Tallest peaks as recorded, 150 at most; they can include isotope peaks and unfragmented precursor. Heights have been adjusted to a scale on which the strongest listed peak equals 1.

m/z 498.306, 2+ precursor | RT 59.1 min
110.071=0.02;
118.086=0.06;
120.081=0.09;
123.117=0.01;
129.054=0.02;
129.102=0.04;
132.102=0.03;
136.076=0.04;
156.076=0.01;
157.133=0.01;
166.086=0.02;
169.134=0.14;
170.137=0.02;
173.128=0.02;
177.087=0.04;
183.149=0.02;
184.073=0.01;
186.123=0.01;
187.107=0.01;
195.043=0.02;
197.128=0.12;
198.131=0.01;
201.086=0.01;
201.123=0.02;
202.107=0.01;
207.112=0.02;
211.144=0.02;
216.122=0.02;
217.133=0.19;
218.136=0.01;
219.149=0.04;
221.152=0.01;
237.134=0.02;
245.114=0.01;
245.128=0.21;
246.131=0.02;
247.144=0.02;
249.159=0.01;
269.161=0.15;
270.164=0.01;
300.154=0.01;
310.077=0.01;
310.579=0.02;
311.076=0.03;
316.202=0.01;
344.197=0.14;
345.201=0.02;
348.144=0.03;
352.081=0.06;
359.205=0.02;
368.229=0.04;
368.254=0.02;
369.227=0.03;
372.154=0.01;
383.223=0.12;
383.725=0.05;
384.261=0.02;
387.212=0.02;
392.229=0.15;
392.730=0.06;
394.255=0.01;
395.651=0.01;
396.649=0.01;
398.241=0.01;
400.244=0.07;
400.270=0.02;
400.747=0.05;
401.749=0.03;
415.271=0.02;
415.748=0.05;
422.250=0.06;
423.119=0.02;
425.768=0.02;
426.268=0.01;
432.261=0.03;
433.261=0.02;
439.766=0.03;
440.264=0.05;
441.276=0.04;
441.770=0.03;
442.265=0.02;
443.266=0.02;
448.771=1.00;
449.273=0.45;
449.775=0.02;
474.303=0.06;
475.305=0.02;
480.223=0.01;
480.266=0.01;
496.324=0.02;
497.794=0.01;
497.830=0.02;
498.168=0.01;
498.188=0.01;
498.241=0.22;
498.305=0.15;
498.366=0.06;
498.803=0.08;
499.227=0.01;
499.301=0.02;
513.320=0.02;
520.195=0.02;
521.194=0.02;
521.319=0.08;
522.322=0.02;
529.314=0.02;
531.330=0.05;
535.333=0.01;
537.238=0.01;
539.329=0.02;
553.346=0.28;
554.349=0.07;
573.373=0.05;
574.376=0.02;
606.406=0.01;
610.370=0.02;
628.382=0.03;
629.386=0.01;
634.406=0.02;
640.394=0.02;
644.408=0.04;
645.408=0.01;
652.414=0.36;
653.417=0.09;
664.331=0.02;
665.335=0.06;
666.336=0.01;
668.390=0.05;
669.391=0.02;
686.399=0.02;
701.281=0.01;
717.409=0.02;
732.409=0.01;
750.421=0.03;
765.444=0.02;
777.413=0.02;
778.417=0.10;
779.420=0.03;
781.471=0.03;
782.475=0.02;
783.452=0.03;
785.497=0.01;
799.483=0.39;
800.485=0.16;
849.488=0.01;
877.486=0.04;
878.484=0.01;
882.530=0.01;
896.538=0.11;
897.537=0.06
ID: VPFVGKVHI, 98%
Modified residues: none
Elemental formula: C49H78N12O10
Protein's organism: Homo sapiens
Neutral mass: 994.597 Da
Residues whose order the peaks leave open: none
Marked peaks: imm. H 110.071, imm. F 120.081, y(1)+ 132.102, a(2)+ 169.134, a(2)+ isotope 170.137, int(GK) 186.123, b(2)+ 197.128, b(2)+ isotope 198.131, int(PF-CO) 217.133, int(PF-CO) isotope 218.136, int(FV-CO) 219.149, int(VH) 237.134, int(PF) 245.128, int(PF) isotope 246.131, int(FV) 247.144, y(2)+ 269.161, y(2)+ isotope 270.164, a(3)+ 316.202, b(3)+ 344.197, b(3)+ isotope 345.201, y(3)+ 368.229, int(VGKV) 384.261, y(7)++ 400.244, y(7)++ isotope 400.747, a(4)+ 415.271, int(GKVH) 422.250, int(FVGK) 432.261, b(4)+ 443.266, y(8)++ 448.771, y(8)++ isotope 449.273, y(8)++ 2nd isotope 449.775, y(4)+ 496.324, parent++ 498.305, parent++ isotope 498.803, parent++ 2nd isotope 499.301, int(PFVGK) 529.314, y(5)+ 553.346, y(5)+ isotope 554.349, b(6)-H2O+ 610.370, b(6)+ 628.382, b(6)+ isotope 629.386, y(6)+ 652.414, y(6)+ isotope 653.417, y(7)+ 799.483, y(7)+ isotope 800.485, y(8)+ 896.538, y(8)+ isotope 897.537

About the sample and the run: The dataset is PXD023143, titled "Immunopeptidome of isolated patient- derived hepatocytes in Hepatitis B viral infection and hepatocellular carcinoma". Sample from Homo sapiens. Sample conditions: extract: HLA-I bound peptides (immunoprecipitation). Take into account that no protease digestion was applied to these peptides. The spectra come from Orbitrap Fusion Lumos, and fragmentation was by HCD.